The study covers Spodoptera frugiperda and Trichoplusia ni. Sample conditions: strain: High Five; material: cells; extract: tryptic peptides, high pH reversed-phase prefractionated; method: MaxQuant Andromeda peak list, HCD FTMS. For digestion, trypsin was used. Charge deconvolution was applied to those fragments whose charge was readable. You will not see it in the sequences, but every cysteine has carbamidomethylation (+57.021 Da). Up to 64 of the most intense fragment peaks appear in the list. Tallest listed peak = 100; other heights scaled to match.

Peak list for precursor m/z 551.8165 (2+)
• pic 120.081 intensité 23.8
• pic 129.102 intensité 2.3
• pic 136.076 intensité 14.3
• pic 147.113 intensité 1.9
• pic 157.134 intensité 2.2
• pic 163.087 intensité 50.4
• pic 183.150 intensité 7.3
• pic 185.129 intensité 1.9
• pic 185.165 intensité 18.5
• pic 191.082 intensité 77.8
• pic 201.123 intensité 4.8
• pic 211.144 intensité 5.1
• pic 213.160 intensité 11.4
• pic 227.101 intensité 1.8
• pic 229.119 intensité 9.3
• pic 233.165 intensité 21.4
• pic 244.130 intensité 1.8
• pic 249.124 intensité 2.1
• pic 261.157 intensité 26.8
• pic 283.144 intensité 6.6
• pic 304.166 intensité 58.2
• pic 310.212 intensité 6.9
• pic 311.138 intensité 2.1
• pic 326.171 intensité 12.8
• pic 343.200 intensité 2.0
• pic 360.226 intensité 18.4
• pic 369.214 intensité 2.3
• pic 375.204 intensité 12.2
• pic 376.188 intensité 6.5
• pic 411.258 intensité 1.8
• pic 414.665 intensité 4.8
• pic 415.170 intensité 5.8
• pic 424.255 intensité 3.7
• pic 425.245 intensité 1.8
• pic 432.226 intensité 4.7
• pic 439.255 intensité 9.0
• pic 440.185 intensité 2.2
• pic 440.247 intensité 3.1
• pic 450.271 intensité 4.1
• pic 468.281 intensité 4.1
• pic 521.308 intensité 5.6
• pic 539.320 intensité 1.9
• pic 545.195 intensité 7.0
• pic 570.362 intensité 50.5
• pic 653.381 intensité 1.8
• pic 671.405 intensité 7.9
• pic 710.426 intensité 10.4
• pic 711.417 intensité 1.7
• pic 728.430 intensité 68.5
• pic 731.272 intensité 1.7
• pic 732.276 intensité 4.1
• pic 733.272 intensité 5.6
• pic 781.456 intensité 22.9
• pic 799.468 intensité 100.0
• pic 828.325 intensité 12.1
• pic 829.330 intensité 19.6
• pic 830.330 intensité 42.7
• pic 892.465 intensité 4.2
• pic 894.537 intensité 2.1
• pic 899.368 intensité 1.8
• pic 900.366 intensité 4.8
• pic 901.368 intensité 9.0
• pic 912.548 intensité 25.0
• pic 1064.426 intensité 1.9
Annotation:
799.47  y8
191.08  b1
728.43  y7
304.17  b2
570.36  y5
163.09  a1
261.16  y2
912.55  y9
120.08  Imm-F
781.46  y8-H2O
185.17  int IV-CO
360.23  y3
375.20  b3
213.16  int IV
710.43  y7-H2O
671.41  y6
183.15  int PI-CO
310.21  int PIV
211.14  int PI
432.23  b4
424.26  int PIVN
129.10  y1-H2O
369.21  int GTPI
157.13  int LA-CO
894.54  y9-H2O
343.20  y3-NH3
185.13  int LA
147.11  y1
411.26  int TPIV
244.13  y2-NH3
ID: [Carbamyl]-FLAGTPIVNK, fairly confident, 90%
Chemical formula: C51H83N13O14 | Theoretical neutral mass: 1101.6182 Da | Matched intensity: 72% | Cleavages seen: 8 of 9 | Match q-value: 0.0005 | Source protein: Uncharacterized protein LOC113495595 isoform X1 (LOC113495595, A0A7E5VPD6) | Protein positions: 143-152 | Protein's organism: Trichoplusia ni